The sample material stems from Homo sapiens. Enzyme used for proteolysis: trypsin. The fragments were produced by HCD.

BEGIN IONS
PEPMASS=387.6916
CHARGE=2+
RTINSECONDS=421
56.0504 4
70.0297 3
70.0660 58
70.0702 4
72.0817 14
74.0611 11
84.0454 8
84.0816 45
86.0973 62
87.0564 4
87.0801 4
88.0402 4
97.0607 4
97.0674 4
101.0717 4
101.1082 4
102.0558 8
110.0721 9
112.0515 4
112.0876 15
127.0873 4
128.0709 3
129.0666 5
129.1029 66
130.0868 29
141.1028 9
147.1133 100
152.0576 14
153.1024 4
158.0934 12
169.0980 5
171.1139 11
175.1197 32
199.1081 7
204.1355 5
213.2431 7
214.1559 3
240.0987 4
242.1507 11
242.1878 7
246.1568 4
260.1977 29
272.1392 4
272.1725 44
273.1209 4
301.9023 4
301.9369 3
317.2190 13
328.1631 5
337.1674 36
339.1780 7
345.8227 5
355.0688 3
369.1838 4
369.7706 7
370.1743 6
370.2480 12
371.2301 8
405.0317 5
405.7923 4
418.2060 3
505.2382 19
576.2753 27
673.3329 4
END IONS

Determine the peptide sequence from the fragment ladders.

The uncharged mass of the precursor at m/z 387.6916 (2+) is 773.369 Da.

y series from the C-terminal end, starting value H2O + H+ (19.018):
y1 175.1197: +156.1019 = R
y3 418.2060: +243.0863 = perhaps D + Q, or E + N, or G + W (order unknown)
y4 505.2382: +87.0322 = S
y5 576.2753: +71.0371 = A
y6 673.3329: +97.0576 = P
From the final y ion to the whole peptide (MH+): 101.04 = T

Combined: TPAS(243.0863 Da)R. These steps give only the mass of each gap.

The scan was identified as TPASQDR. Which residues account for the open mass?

- QD: calculated 243.086, observed 243.0863
Whole peptide: calculated 773.367 Da, measured 773.369.

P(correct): 99%
Annotation: 70.07 Imm-P | 74.06 a(1) | 84.05 Imm-Q-17 | 88.04 Imm-D | 101.07 Imm-Q | 112.09 Imm-R-17 | 158.09 y(1)-17 | 171.11 a(2) | 175.12 y(1) | 199.11 b(2) | 242.15 a(3) | 272.14 y(2)-18 | 273.12 y(2)-17 | 328.16 y(6)-18^2+ | 337.17 y(6)^2+ | 418.21 y(3) | 505.24 y(4) | 576.28 y(5) | 673.33 y(6)